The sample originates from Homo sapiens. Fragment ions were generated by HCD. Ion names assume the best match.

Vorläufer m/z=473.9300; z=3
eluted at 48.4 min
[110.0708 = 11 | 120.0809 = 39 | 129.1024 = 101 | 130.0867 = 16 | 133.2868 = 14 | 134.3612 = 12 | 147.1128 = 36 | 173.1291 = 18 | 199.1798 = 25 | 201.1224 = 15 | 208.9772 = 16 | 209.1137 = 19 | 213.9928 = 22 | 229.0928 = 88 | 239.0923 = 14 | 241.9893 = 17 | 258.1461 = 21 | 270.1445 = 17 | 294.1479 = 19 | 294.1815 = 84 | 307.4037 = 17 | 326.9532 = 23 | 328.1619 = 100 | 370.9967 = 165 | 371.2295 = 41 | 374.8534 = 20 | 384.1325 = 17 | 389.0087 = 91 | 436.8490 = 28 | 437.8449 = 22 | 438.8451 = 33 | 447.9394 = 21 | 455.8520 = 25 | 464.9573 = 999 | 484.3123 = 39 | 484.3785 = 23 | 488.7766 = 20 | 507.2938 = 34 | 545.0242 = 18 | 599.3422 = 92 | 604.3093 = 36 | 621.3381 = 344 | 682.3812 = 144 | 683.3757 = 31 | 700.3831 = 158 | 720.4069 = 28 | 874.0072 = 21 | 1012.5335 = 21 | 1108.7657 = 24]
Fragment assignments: 120.08: imm F, 129.10: y1-H2O, 130.09: y1-NH3, 147.11: y1, 258.15: b2, 294.18: y2, 328.16: VNN internal, 371.23: b3, 484.31: b4, 507.29: y4, 599.34: b5, 604.31: y5-NH3, 621.34: y5, 682.38: b6-H2O, 700.38: b6, 720.41: y6
Match: KELLDTVNNVFK (prob. 0.90)
Mods: none
Precursor error: -6.2 ppm
Protein: Programmed cell death protein 10 (PDCD10, Q9BUL8)
Protein positions: 139-150
Organism: Homo sapiens
Measured neutral mass: 1418.768 Da
Order taken from the database: K1-E2, N9-V10